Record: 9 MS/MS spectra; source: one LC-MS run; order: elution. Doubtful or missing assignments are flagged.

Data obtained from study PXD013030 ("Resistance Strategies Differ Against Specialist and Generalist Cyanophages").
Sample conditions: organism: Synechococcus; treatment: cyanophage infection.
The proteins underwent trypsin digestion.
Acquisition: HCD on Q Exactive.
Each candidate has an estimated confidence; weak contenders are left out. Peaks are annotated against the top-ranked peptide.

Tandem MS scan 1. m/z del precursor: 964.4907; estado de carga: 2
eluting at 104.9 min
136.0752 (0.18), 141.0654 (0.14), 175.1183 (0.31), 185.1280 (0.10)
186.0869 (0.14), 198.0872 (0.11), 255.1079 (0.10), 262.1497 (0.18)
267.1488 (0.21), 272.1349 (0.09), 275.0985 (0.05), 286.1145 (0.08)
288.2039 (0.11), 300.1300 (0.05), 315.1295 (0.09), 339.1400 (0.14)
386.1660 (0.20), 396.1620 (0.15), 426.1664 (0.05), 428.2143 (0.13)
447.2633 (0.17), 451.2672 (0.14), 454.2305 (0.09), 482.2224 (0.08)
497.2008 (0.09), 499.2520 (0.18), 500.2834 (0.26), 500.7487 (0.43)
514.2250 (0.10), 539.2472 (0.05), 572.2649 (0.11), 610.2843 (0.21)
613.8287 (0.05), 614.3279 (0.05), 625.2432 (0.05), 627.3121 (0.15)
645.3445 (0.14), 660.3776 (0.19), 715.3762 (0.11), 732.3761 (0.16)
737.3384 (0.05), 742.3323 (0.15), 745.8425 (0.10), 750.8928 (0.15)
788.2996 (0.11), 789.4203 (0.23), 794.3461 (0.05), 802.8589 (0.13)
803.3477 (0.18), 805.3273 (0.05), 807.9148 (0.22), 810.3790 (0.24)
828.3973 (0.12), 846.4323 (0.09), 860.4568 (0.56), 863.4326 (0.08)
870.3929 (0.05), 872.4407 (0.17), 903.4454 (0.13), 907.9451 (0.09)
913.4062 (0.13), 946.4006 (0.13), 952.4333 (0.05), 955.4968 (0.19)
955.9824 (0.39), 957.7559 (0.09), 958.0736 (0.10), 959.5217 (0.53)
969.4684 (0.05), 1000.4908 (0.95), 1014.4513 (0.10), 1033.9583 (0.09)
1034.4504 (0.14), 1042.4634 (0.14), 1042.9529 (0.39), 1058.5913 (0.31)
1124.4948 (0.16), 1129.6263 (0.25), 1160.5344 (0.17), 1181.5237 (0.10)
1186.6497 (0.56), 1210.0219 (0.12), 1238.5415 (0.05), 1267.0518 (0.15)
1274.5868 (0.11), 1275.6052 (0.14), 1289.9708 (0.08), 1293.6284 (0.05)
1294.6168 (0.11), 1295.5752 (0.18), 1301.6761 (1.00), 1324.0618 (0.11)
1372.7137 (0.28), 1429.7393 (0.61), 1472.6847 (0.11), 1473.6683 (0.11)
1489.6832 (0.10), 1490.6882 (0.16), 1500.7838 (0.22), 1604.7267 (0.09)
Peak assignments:
175.1183: y1
185.1280: b2
262.1497: y2
300.1300: int. GANG
315.1295: int. AEN
386.1660: int. AENA
428.2143: b4
482.2224: b5-NH3
499.2520: b5
539.2472: b6-NH3
610.2843: b7-NH3
627.3121: b7
715.3762: y14^2+
750.8928: y15^2+
807.9148: y16^2+
863.4326: y17-H2O^2+
872.4407: y17^2+
907.9451: y18^2+
955.4968: precursor-H2O^2+
955.9824: precursor-NH3^2+
1301.6761: y12
1372.7137: y13
1429.7393: y14
1500.7838: y15
Suggested sequence: IAENAGANGAVVAENVK[+58.0055]SR
Certainty: 0.35
Measured neutral mass: 1926.967 Da

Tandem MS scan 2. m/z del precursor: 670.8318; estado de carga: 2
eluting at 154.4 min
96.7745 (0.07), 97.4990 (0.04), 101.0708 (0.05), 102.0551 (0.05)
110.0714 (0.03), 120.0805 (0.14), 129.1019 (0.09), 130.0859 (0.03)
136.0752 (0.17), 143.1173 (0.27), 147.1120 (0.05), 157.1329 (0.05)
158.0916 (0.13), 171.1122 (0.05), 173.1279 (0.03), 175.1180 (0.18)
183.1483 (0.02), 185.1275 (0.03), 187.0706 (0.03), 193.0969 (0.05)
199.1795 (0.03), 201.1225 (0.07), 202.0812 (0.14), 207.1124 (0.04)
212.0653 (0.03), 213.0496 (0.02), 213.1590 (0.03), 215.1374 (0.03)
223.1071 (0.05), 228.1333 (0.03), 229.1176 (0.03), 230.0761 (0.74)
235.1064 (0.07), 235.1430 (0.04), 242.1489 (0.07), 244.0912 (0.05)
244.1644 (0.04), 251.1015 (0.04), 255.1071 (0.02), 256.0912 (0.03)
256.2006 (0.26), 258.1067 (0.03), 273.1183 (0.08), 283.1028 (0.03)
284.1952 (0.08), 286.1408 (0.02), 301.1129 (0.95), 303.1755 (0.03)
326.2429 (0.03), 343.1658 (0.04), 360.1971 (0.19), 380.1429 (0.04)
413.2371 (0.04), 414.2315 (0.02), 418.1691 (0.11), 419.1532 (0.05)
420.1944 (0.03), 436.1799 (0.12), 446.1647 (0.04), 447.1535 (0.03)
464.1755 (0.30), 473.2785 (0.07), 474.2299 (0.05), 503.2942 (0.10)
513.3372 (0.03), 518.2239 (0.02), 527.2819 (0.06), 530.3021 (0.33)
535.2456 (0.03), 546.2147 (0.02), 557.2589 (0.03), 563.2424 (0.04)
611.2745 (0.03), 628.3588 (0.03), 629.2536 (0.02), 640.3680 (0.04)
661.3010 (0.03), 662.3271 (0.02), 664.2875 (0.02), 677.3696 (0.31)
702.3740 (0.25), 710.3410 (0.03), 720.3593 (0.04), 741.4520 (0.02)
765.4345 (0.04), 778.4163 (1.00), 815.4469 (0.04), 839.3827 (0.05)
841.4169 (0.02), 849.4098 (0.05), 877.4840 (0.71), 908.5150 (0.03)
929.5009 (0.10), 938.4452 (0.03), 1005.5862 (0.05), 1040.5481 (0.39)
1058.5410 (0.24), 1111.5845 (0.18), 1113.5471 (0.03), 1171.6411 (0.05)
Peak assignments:
101.0708: imm(Q)
120.0805: imm(F)
136.0752: imm(Y)
143.1173: int. GL-CO
158.0916: y1-NH3
171.1122: int. GL
173.1279: int. VT-CO
175.1180: y1
187.0706: int. DA
201.1225: int. VT
202.0812: a2
207.1124: int. AY-CO
212.0653: b2-H2O
228.1333: int. GLG
230.0761: b2
235.1064: int. AY
273.1183: a3
283.1028: b3-H2O
301.1129: b3
303.1755: y2
360.1971: y3
436.1799: a4
446.1647: b4-H2O
464.1755: b4
473.2785: y4
530.3021: y5
535.2456: a5
563.2424: b5
664.2875: b6
677.3696: y6
778.4163: y7
877.4840: y8
1040.5481: y9
1111.5845: y10
Suggested sequence: [+57.0215]-GDAYVTFGLGQR
Certainty: 0.45
Other candidates: GD[+57.0215]AYVTFGLGQR (0.25)
Measured neutral mass: 1339.649 Da

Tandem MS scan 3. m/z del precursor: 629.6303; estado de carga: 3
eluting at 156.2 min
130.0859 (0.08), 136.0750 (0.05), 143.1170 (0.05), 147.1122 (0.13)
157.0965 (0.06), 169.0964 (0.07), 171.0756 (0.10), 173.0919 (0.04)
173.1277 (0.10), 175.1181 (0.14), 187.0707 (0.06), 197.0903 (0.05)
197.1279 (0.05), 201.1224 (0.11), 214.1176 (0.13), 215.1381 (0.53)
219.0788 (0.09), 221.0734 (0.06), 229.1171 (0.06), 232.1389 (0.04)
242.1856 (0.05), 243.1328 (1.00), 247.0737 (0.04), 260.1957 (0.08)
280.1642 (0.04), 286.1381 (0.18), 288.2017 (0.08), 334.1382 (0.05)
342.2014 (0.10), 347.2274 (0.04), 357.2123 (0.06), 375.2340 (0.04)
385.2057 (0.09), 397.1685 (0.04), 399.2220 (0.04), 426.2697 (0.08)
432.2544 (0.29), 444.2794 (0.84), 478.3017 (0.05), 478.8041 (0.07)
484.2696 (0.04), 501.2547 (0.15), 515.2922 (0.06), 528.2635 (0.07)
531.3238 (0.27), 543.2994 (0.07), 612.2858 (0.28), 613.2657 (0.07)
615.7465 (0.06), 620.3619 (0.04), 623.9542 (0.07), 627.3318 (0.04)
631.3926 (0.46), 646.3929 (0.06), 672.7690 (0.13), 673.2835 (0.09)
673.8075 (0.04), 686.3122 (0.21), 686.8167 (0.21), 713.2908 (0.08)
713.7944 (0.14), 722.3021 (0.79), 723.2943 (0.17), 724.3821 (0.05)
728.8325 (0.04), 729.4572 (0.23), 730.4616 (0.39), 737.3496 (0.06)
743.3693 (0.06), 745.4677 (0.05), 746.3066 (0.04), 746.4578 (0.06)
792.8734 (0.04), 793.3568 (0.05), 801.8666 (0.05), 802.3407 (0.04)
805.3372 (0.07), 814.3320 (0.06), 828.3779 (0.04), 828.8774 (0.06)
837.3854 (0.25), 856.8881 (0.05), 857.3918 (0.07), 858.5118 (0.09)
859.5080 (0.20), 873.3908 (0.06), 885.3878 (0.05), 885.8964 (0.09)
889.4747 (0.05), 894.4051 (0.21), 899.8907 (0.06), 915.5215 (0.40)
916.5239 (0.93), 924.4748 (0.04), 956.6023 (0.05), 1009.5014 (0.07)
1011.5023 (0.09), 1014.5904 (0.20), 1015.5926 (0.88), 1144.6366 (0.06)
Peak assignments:
130.0859: y1-NH3
136.0750: imm(Y)
147.1122: y1
197.0903: b2-NH3
214.1176: b2
242.1856: y2-H2O
260.1957: y2
347.2274: y3
397.1685: b4-NH3
426.2697: y4-H2O
444.2794: y4
623.9542: precursor-NH3^3+
728.8325: y14-NH3^2+
737.3496: y14^2+
793.3568: y15-NH3^2+
801.8666: y15^2+
828.3779: y16-H2O^2+
828.8774: y16-NH3^2+
837.3854: y16^2+
885.8964: y17-NH3^2+
894.4051: y17^2+
Suggested sequence: VNAEQVSSYGALADPSLK, carrying a calcium ion in place of two protons (+37.947 Da) at an undetermined site
Certainty: 0.40
Measured neutral mass: 1885.869 Da

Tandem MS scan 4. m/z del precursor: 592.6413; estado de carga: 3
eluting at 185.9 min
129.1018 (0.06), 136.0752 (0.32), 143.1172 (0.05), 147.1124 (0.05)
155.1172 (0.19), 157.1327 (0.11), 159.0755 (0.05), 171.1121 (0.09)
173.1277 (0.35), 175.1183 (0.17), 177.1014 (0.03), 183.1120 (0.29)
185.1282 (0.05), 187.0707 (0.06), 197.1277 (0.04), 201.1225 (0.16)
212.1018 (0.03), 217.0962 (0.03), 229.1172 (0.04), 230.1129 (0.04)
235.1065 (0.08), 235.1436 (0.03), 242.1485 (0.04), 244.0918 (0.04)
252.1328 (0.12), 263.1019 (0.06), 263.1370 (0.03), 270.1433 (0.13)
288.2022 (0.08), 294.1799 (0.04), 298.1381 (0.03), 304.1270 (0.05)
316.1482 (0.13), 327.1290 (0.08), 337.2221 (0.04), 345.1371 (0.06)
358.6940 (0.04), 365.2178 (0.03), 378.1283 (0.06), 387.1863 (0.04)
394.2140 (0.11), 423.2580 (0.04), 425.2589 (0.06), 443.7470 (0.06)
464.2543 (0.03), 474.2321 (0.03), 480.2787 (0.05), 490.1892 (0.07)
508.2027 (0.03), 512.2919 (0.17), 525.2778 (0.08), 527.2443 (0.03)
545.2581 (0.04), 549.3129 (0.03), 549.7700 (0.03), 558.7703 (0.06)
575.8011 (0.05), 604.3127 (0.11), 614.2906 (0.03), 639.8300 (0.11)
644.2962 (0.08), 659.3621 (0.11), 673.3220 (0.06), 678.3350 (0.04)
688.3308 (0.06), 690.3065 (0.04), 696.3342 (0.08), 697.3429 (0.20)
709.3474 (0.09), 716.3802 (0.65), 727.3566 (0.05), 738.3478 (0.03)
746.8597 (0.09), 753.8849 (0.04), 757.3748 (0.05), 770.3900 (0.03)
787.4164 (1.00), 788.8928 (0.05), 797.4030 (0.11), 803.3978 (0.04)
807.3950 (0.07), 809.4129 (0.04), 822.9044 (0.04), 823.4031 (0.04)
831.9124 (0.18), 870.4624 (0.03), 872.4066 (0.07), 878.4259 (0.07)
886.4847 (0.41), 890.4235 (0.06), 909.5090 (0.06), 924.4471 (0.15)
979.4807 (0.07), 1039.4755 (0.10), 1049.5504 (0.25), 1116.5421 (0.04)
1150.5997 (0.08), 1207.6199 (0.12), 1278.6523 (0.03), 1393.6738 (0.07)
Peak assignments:
143.1172: a2
171.1121: b2
175.1183: y1
288.2022: y2
549.3129: y4
549.7700: y9-H2O^2+
558.7703: y9^2+
614.2906: y10-NH3^2+
673.3220: y11^2+
738.3478: y12-NH3^2+
746.8597: y12^2+
803.3978: y13^2+
807.3950: y6
822.9044: y14-H2O^2+
823.4031: y14-NH3^2+
831.9124: y14^2+
878.4259: y7
979.4807: y8
1116.5421: y9
Suggested sequence: IGLFTQHTAEEFNIR
Certainty: 0.90
Precursor mass error: +1.0 ppm | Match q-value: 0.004 | Measured neutral mass: 1774.902 Da | Cleavage: one end was not made by the enzyme

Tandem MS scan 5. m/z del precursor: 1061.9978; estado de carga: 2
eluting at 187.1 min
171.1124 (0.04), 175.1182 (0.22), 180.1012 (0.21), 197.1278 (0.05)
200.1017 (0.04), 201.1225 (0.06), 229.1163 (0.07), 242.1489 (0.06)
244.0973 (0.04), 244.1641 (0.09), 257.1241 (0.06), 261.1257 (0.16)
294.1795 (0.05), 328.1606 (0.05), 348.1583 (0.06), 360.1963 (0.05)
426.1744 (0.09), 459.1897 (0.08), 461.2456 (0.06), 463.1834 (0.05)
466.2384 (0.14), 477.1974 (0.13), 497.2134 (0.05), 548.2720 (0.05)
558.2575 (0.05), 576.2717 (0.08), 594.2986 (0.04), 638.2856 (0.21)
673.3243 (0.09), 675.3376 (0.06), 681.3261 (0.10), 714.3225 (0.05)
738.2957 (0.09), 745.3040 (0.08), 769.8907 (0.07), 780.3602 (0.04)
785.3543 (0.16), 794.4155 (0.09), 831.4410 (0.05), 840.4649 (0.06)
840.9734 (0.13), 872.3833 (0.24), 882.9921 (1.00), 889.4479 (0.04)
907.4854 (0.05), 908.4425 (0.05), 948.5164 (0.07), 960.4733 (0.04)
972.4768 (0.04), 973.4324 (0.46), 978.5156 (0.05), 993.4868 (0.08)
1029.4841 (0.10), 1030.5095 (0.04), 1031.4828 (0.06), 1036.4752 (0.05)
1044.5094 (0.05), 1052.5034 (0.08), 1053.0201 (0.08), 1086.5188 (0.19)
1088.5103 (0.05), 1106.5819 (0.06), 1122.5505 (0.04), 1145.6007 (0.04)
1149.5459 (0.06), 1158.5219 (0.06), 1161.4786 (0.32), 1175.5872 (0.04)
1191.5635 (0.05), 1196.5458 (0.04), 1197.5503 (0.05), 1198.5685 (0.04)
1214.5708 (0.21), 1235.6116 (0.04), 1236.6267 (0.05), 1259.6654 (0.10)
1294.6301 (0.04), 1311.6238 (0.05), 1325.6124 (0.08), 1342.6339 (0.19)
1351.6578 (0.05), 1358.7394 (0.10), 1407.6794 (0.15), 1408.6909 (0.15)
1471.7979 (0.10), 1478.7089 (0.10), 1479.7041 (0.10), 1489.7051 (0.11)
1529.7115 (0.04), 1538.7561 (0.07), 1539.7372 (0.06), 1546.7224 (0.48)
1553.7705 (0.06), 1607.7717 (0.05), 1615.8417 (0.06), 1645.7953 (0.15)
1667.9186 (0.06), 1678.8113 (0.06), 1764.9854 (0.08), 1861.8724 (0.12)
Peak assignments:
175.1182: y1
197.1278: b2-CH4SO
261.1257: b2
348.1583: b3
459.1897: b4-H2O
463.1834: int. M[+15.9949]SEV
466.2384: y3
477.1974: b4
548.2720: a5
558.2575: b5-H2O
576.2717: b5
638.2856: y5
780.3602: b7
785.3543: y6
872.3833: y7
972.4768: b9-CH4SO
973.4324: y8
1036.4752: b9
1052.5034: precursor-H2O^2+
1086.5188: y9
1149.5459: b10
1196.5458: y10-H2O
1197.5503: y10-NH3
1214.5708: y10
1325.6124: y11-NH3
1342.6339: y11
1489.7051: y12
1529.7115: y13-NH3
1546.7224: y13
1645.7953: y14
1861.8724: y16
Suggested sequence: LM[+15.9949]SEVGFQQITSFGDYQR via the M+1 peak
Certainty: 0.99
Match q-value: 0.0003 | Measured neutral mass: 2121.981 Da (M+1 peak)

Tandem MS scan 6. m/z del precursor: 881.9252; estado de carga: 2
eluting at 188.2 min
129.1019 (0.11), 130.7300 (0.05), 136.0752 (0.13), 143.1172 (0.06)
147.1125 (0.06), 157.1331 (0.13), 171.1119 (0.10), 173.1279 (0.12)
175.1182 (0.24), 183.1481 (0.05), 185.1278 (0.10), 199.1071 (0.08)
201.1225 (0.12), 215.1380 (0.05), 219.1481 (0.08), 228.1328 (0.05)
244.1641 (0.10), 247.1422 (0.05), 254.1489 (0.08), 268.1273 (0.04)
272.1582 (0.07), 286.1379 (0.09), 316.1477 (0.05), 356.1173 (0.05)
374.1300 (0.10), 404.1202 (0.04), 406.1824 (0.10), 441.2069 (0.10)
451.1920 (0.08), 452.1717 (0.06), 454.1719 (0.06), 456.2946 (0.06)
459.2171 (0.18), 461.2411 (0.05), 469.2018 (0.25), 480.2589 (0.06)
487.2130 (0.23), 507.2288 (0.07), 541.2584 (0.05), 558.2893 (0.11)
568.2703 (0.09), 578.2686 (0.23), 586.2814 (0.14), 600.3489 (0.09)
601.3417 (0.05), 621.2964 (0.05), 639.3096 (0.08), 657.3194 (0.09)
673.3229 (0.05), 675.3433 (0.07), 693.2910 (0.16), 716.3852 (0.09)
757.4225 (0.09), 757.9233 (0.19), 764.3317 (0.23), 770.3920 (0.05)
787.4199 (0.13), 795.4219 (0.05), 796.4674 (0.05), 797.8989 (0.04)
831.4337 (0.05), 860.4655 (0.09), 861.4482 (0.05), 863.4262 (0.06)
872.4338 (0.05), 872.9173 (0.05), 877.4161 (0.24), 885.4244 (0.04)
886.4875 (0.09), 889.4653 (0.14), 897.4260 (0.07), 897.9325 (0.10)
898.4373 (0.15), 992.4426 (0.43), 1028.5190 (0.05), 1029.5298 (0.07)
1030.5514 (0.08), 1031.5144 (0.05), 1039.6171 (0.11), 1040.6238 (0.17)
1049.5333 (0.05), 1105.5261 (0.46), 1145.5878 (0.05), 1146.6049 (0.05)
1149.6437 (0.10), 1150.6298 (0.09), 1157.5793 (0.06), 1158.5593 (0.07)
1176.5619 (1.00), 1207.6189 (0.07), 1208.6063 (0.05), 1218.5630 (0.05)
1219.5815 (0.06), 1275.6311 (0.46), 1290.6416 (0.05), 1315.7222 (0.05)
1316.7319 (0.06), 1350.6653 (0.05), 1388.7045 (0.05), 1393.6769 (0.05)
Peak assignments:
143.1172: int. GL-CO
157.1331: int. AL-CO
171.1119: int. GL
175.1182: y1
185.1278: int. AL
286.1379: int. N[+0.9840]GL
356.1173: b5-H2O
374.1300: b5
406.1824: y3
459.2171: a6
469.2018: b6-H2O
487.2130: b6
507.2288: y4
558.2893: a7
568.2703: b7-H2O
578.2686: y5
586.2814: b7
639.3096: b8-H2O
657.3194: b8
693.2910: y6
764.3317: y7
877.4161: y8
885.4244: b10
992.4426: y9
1105.5261: y10
1158.5593: y11-H2O
1176.5619: y11
1275.6311: y12
1388.7045: y13
Suggested sequence: SGGN[+0.9840]GLVALDLADATAC[+57.0215]R via the M+1 peak
Certainty: 0.90
Measured neutral mass: 1761.836 Da (M+1 peak)

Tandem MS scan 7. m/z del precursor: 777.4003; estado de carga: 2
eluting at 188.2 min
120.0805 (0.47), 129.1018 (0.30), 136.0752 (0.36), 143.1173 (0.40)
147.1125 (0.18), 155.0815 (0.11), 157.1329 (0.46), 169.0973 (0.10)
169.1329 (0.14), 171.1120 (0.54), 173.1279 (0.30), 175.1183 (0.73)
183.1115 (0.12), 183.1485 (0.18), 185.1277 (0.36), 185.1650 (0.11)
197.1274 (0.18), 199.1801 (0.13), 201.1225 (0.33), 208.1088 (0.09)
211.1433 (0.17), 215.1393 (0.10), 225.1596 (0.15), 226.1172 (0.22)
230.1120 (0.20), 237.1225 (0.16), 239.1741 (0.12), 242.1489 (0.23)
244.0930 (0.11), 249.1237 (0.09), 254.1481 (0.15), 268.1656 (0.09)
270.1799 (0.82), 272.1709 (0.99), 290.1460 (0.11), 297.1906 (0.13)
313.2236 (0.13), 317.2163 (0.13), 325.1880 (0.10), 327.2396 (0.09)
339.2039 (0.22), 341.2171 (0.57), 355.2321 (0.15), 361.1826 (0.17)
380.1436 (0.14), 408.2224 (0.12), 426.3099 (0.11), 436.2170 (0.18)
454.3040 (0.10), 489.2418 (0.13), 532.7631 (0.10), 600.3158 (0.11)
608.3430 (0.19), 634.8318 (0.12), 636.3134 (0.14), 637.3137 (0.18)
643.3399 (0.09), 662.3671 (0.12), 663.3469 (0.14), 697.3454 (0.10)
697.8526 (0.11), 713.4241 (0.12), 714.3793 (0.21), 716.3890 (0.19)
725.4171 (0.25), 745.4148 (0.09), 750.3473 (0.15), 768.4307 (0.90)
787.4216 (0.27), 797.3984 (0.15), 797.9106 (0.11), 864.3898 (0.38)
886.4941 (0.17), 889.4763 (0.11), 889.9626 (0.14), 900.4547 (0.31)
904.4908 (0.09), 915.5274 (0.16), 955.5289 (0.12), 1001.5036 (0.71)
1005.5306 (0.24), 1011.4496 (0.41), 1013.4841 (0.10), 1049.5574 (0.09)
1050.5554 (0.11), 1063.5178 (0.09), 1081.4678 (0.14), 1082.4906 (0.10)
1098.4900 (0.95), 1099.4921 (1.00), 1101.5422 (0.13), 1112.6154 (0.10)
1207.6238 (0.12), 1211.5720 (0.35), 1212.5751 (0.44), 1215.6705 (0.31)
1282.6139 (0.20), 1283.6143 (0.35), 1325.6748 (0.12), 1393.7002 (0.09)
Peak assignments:
120.0805: imm(F)
143.1173: a2
171.1120: b2
175.1183: y1
270.1799: b3
290.1460: y2
313.2236: a4
341.2171: b4
361.1826: y3
454.3040: b5
489.2418: y4
636.3134: y5
637.3137: y5 iso1
750.3473: y6
864.3898: y7
1011.4496: y8
1081.4678: y9-NH3
1098.4900: y9
1099.4921: y9 iso1
1211.5720: y10
1212.5751: y10 iso1
1282.6139: y11
1283.6143: y11 iso1
Suggested sequence: GLVALSFNNFQADR via the M+2 peak
Certainty: 0.99
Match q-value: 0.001 | Measured neutral mass: 1552.786 Da (M+2 peak)

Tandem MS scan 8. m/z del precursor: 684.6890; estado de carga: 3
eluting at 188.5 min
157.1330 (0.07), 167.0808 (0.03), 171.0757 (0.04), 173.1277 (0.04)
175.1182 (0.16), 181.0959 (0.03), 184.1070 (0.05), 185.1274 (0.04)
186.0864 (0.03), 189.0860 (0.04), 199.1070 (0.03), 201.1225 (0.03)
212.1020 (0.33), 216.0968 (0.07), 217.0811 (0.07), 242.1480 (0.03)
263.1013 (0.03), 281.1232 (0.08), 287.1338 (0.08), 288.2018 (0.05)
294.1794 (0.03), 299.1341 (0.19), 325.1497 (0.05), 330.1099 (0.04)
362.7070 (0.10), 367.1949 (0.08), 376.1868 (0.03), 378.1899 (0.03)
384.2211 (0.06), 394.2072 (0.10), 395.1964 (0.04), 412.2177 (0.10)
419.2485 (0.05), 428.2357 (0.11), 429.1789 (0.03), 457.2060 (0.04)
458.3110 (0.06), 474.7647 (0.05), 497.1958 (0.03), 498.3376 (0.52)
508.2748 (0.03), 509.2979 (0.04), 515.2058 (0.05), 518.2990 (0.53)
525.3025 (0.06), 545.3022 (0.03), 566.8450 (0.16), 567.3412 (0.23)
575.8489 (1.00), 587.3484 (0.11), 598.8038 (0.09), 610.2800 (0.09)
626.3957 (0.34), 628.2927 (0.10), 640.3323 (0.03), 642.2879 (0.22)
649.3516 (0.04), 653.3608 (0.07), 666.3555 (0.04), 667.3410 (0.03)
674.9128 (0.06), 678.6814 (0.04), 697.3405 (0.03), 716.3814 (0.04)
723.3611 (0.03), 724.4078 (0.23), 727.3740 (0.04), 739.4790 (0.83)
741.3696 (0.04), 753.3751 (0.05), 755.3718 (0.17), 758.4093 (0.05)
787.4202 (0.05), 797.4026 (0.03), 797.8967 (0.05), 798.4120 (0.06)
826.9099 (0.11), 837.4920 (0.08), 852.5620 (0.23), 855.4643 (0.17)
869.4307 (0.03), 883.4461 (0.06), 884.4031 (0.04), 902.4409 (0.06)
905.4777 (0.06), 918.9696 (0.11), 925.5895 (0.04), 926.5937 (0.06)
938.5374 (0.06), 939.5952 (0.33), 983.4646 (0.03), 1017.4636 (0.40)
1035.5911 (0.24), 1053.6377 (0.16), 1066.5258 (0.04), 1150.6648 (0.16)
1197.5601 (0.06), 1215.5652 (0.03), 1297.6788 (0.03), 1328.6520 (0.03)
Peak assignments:
175.1182: y1
288.2018: y2
294.1794: y5^2+
362.7070: y6^2+
367.1949: int. E[-18.0106]VVG
376.1868: int. LFD
384.2211: int. VVGQ
419.2485: y7^2+
457.2060: b4
458.3110: y4
509.2979: y9-H2O^2+
518.2990: y9^2+
587.3484: y5
642.2879: b6
649.3516: y11^2+
678.6814: precursor-H2O^3+
724.4078: y6
727.3740: a7
755.3718: b7
837.4920: y7
902.4409: b8
938.5374: y8
1017.4636: b9
1035.5911: y9
1197.5601: b11-H2O
1215.5652: b11
1297.6788: y11
1328.6520: b12
Suggested sequence: M[+15.9949]E[-18.0106]VVGQLFDPTLHEAVLR
Certainty: 0.85
Precursor mass error: -2.8 ppm | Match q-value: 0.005 | Measured neutral mass: 2051.045 Da

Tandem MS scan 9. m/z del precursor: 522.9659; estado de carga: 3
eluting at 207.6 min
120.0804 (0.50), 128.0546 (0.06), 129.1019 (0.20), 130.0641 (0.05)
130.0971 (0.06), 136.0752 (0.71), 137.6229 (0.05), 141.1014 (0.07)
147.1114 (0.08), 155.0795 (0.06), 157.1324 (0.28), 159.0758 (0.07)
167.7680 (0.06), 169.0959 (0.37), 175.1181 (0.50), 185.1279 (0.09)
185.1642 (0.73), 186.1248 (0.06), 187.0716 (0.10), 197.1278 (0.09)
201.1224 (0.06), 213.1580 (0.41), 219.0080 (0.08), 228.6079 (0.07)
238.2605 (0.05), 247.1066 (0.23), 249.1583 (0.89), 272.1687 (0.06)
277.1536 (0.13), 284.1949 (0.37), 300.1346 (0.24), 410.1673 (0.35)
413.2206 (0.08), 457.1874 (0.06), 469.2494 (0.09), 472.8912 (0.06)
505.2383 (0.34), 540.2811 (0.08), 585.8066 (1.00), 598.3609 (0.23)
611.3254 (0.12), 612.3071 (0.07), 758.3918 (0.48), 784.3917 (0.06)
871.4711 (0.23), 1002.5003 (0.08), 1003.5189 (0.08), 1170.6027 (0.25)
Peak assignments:
120.0804: imm(F)
129.1019: y1-H2O
141.1014: int. PA-CO
147.1114: y1
157.1324: int. LA-CO
169.0959: int. PA
185.1279: int. LA
185.1642: a2
201.1224: y2-NH3
213.1580: b2
284.1949: b3
300.1346: int. PAM
413.2206: int. IPAM
469.2494: y4
540.2811: y5
585.8066: y11^2+
611.3254: y6
758.3918: y7
871.4711: y8
1002.5003: y9
1170.6027: y11
Suggested sequence: VLAIPAMLFAAGH[+57.0215]AK
Certainty: 0.70
Measured neutral mass: 1565.876 Da